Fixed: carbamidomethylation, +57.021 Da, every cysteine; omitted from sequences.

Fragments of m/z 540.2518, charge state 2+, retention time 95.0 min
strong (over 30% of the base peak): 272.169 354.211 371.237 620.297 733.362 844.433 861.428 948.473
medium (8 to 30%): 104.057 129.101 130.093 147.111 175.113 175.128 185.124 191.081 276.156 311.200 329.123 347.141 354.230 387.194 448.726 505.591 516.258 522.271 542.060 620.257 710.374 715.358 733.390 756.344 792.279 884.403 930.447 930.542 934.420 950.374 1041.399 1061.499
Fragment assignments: {"129.101": "y1-H2O", "147.111": "y1", "191.081": "a2", "276.156": "y2", "329.123": "b3-H2O", "347.141": "b3", "387.194": "y3-H2O", "620.297": "y5", "715.358": "y6-H2O", "733.362": "y6", "861.428": "y7", "930.447": "y8-H2O", "948.473": "y8"}
Putative IDs: {"MSQLSQEEK": "very strong, 99%"}
Mods: none
Formula: C43H74N12O18S
Error: -6.9 ppm
Matched intensity: 45%
Cleavages seen: 6 of 8
Observed mass: 1078.489 Da
Residues the ladder does not order: S5-E7

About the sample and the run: Sample details: organism: Helicobacter pylori. Enzyme used for proteolysis: trypsin.